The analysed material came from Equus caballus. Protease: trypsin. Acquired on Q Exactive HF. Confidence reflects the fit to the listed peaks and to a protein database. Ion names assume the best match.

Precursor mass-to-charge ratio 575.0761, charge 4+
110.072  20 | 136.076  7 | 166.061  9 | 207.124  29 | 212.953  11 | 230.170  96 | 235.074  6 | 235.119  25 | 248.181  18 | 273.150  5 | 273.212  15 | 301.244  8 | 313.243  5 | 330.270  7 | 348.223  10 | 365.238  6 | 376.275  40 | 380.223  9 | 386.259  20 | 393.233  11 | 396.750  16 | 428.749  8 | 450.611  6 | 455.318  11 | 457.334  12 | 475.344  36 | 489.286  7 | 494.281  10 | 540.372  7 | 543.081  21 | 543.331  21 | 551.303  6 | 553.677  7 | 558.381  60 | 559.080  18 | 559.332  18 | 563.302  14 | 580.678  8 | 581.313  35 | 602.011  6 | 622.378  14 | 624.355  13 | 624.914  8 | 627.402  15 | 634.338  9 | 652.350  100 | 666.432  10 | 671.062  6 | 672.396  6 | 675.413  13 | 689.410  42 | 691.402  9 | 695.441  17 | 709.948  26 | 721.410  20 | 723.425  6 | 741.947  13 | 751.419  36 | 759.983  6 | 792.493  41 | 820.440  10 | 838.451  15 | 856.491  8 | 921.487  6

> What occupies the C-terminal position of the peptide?
It is lysine (K).

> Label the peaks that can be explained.
y1 = 376.28; y2 = 475.34; y3 = 622.38; y4 2+ = 380.22; y5 = 856.49; y5 2+ = 428.75; y12 3+ = 602.01; b1 = 393.23; b2 = 494.28; b3 = 581.31; b4 = 652.35; b5 = 751.42; b6 = 838.45; b9 2+ = 721.41; y2-H2O = 457.33; y3-CH4SO = 558.38; y4-CH4SO = 695.44; y4-CH4SO 2+ = 348.22; y5-CH4SO = 792.49; y5-CH4SO 2+ = 396.75; b3-H2O = 563.30; b4-H2O = 634.34; b6-H2O = 820.44; b7-CH4SO = 921.49; a1 = 365.24; a4 = 624.36; a5 = 723.43; precursor-CH4SO 4+ = 559.08; internal-SM(ox)VK(tmt) = 691.40; immonium H = 110.07; immonium Y = 136.08; whole tag = 230.17; precursor-CH4SO 4+ 13C = 559.33

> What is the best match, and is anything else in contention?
{"(tmt)-YTSAVSM(ox)VK(tmt)PHM(ox)VK(tmt)": "secure, 99%"}

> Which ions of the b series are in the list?
b1, b2, b3, b4, b5, b6 and b9.

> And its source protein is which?
Coenzyme Q10A (COQ10A, F6UE43), residues 148 to 161.

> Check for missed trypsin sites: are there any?
None were missed.

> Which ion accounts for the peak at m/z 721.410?
At m/z 721.410: b9 2+, corresponding to the first 9 residues (YTSAVSMVK), charge 2+.